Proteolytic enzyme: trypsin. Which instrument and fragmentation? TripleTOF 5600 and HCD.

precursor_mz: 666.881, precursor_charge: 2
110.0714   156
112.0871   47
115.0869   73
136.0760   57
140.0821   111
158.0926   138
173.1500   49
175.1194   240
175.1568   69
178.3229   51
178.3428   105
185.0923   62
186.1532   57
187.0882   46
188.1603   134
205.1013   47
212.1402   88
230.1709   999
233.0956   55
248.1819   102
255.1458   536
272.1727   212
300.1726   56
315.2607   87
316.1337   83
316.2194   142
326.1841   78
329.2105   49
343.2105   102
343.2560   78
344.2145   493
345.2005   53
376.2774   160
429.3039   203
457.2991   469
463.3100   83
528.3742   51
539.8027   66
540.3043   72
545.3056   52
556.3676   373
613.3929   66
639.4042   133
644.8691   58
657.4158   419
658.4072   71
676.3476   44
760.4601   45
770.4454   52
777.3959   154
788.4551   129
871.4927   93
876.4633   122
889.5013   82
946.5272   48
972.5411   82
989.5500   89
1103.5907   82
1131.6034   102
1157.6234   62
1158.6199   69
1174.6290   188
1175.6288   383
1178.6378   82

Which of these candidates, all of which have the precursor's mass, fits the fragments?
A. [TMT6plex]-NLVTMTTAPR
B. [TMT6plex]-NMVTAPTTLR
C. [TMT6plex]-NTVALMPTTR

A - [TMT6plex]-NLVTMTTAPR. b and y ions matched to peaks: 14 for A, 4 for B and 4 for C.

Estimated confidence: 99%
Peak identities:
| m/z | ion |
|---|---|
| 112.0871 | immonium R-NH3 |
| 158.0926 | y1-NH3 |
| 175.1194 | y1 |
| 205.1013 | TM-CO internal |
| 230.1709 | tag ion |
| 233.0956 | TM internal |
| 255.1458 | y2-NH3 |
| 272.1727 | y2 |
| 316.2194 | a1 |
| 326.1841 | y3-NH3 |
| 343.2105 | y3 |
| 344.2145 | b1 |
| 429.3039 | a2 |
| 457.2991 | b2 |
| 528.3742 | a3 |
| 545.3056 | y5 |
| 556.3676 | b3 |
| 639.4042 | b4-H2O |
| 657.4158 | b4 |
| 676.3476 | y6 |
| 760.4601 | a5 |
| 770.4454 | b5-H2O |
| 777.3959 | y7 |
| 788.4551 | b5 |
| 871.4927 | b6-H2O |
| 876.4633 | y8 |
| 889.5013 | b6 |
| 972.5411 | b7-H2O |
| 989.5500 | y9 |